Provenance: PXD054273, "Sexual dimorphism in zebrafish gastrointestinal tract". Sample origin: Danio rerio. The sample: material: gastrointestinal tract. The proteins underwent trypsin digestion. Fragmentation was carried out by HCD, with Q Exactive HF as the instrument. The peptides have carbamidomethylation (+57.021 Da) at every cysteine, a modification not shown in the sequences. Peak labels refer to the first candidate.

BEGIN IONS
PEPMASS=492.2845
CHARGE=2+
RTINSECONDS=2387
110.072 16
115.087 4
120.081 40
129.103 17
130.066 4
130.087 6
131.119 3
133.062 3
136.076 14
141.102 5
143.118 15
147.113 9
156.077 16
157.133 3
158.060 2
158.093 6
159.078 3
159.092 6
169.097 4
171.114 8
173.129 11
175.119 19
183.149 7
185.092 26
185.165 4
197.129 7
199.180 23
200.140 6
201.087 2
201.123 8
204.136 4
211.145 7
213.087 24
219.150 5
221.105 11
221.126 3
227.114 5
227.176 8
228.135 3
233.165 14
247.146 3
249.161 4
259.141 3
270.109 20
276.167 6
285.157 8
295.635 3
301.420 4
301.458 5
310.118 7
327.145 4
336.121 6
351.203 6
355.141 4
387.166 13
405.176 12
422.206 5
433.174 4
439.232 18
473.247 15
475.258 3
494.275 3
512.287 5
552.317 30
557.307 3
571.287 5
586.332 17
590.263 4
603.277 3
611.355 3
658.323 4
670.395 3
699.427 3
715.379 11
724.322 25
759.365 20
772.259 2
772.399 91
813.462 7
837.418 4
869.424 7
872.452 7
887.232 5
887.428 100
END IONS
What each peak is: 143.118 (a2+), 158.093 (y1-NH3+), 171.114 (b2+), 175.119 (y1+), 285.157 (b3+), 473.247 (y5+), 586.332 (y6+), 699.427 (y7+), 813.462 (y8+)
Best hit: GINILGSGPR
ID confidence: 65%
Measured neutral mass: 982.554 Da